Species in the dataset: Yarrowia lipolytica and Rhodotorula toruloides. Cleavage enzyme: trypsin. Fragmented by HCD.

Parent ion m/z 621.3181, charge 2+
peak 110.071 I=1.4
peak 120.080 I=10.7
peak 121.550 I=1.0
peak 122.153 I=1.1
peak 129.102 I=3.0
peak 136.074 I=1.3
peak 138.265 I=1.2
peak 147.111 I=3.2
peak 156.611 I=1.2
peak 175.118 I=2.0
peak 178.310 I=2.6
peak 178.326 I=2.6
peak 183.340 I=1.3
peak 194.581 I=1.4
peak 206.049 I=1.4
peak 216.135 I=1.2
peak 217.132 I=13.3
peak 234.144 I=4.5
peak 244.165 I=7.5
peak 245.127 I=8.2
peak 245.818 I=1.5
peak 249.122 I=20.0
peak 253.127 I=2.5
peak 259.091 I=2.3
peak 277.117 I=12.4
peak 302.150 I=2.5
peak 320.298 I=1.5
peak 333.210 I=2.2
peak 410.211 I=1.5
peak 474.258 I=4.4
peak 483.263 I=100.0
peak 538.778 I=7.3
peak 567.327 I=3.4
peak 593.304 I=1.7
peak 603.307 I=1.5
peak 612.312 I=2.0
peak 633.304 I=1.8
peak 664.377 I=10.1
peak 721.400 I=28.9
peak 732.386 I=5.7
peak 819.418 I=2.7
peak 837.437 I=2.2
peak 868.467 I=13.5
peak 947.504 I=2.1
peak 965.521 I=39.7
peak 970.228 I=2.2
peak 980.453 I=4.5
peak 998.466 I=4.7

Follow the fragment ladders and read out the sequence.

The precursor ion (m/z 621.3181, charge 2+) has a neutral mass of 1240.622 Da.

Here is the y series, read from the C-terminus and starting from water plus a proton (19.018):
y1 147.111: +128.093 = K
y2 234.144: +87.033 = S
y3 333.210: +99.066 = V
y5 567.327: +234.117 = maybe A + Y, or F + S, or H + P; order not shown
y6 664.377: +97.050 = P
y7 721.400: +57.023 = G
y8 868.467: +147.067 = F
y9 965.521: +97.054 = P
Mass difference, last y ion to MH+: 276.11 = maybe E + F; order not shown

Combined: <276.11>PFGP<234.117>VSK. These steps give only the mass of each gap.

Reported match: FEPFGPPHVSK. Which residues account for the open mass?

276.11 = FE (calculated 276.111)
234.117 = PH (calculated 234.112)
Total: 1240.624 Da calculated, 1240.622 Da from the precursor.

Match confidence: 99%
Ion assignments:
y1	147.111
y2	234.144
y3	333.210
y5	567.327
y6	664.377
y7	721.400
y8	868.467
y9	965.521
y9++	483.263
b2	277.117
y1-H2O	129.102
y2-H2O	216.135
y9-H2O	947.504
y9-H2O++	474.258
y10-H2O++	538.778
a2	249.122
precursor-H2O++	612.312
internal-PF-CO	217.132
internal-PF	245.127
internal-PFG	302.150
imm. H	110.071
imm. F	120.080